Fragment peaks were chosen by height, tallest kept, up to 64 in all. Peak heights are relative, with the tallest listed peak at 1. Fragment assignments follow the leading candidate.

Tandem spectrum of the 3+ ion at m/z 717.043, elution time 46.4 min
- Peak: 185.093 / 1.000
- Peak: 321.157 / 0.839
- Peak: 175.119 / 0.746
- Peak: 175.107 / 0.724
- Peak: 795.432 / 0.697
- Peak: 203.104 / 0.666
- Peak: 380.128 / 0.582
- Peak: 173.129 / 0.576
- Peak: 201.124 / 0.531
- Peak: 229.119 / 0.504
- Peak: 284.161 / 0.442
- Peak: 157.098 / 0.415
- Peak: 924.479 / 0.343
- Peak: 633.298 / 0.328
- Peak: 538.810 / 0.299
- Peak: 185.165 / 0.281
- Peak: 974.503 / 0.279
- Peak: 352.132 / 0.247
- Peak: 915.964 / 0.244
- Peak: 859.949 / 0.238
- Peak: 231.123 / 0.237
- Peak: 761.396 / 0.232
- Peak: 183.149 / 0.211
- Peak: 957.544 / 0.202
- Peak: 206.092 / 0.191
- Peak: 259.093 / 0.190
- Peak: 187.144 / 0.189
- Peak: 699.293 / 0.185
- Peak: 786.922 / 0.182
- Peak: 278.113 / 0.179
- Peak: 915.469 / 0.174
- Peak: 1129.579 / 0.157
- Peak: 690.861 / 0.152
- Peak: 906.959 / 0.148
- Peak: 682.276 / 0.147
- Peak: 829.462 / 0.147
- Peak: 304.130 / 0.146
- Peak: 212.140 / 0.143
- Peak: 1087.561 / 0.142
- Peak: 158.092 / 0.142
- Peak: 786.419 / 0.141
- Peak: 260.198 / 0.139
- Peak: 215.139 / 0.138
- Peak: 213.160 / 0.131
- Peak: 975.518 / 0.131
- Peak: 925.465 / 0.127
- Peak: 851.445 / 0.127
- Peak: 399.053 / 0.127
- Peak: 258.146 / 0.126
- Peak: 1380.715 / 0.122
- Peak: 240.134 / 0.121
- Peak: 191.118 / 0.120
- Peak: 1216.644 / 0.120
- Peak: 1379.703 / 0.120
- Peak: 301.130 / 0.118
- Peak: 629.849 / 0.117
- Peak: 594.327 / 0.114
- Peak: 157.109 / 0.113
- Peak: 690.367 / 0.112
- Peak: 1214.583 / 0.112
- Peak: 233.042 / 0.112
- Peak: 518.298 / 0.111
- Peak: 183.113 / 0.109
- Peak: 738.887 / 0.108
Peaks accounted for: b2-H2O at 185.093 | a2 at 175.107 | y13^2 at 795.432 | b2 at 203.104 | y2-H2O at 201.124 | b3-H2O at 284.161 | y15^2 at 924.479 | y5 at 633.298 | y15-NH3^2 at 915.964 | y14^2 at 859.949 | y6 at 761.396 | y13-NH3^2 at 786.922 | y15-H2O^2 at 915.469 | y9 at 1129.579 | y13-H2O^2 at 786.419 | y14-NH3^2 at 851.445 | y11+i at 1380.715 | y11 at 1379.703 | y11^2 at 690.367
Peptide candidates:
1) TTVEEPIHIRPDKHYNSI | 90%
Chemical formula: C95H149N27O30
Theoretical neutral mass: 2148.0964 Da
Share of listed intensity explained: 40%
Bonds covered: 8 of 17
Protein match: Nitrite oxidoreductase subunit B (narH, Q1PZD5)
Residues: 393-410
Organism: Kuenenia stuttgartiensis
Residues the ladder does not order: P6-I7, H8-I9, R10-D12, H14-I18

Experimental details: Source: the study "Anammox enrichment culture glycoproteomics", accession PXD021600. Species listed for the study: Candidatus Kuenenia stuttgartensis and Candidatus Brocadia sapporoensis. Recorded for this sample: material: enrichment culture biomass. The digest was prepared with trypsin. The spectra come from Q Exactive, and fragmentation was by HCD.